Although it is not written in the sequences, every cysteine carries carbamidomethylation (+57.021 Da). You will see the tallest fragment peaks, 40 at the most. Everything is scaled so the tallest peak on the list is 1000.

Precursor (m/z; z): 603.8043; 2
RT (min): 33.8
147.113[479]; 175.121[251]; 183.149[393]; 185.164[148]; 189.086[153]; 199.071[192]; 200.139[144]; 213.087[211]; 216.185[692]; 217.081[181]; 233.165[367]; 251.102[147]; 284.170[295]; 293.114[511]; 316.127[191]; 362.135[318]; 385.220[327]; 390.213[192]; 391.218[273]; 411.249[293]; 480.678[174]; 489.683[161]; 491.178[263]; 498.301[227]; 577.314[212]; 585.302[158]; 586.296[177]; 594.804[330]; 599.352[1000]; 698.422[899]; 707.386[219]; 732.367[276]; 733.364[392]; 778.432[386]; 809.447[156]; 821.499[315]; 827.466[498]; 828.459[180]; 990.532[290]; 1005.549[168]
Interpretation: ESYEVTLTHK [confident]
Modified residues: none | Formula: C53H83N13O19 | Theoretical neutral mass: 1205.5928 Da | Precursor mass error: +1.0 ppm | Backbone bonds with an ion: 8 of 9 | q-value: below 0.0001 | Protein: OCIA domain-containing protein 1 (Ociad1, Q5E948) | Protein positions: 210-219 | Order not fixed by the main ion series: E1-S2
Fragment annotation:
147.113[479] <y1>; 175.121[251] <none>; 183.149[393] <none>; 185.164[148] <none>; 189.086[153] <a2>; 199.071[192] <b2-H2O>; 200.139[144] <none>; 213.087[211] <none>; 216.185[692] <none>; 217.081[181] <b2>; 233.165[367] <none>; 251.102[147] <int(SY)>; 284.170[295] <y2>; 293.114[511] <int(YE)>; 316.127[191] <none>; 362.135[318] <b3-H2O>; 385.220[327] <y3>; 390.213[192] <none>; 391.218[273] <none>; 411.249[293] <none>; 480.678[174] <none>; 489.683[161] <none>; 491.178[263] <b4-H2O>; 498.301[227] <y4>; 577.314[212] <none>; 585.302[158] <none>; 586.296[177] <none>; 594.804[330] <prec-H2O²⁺>; 599.352[1000] <y5>; 698.422[899] <y6>; 707.386[219] <none>; 732.367[276] <none>; 733.364[392] <none>; 778.432[386] <none>; 809.447[156] <y7-H2O>; 821.499[315] <none>; 827.466[498] <y7>; 828.459[180] <none>; 990.532[290] <y8>; 1005.549[168] <none>

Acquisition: The biological material was derived from Bos taurus. Enzyme: trypsin. The peptide ions were fragmented by HCD; the mass spectrometer was Q Exactive.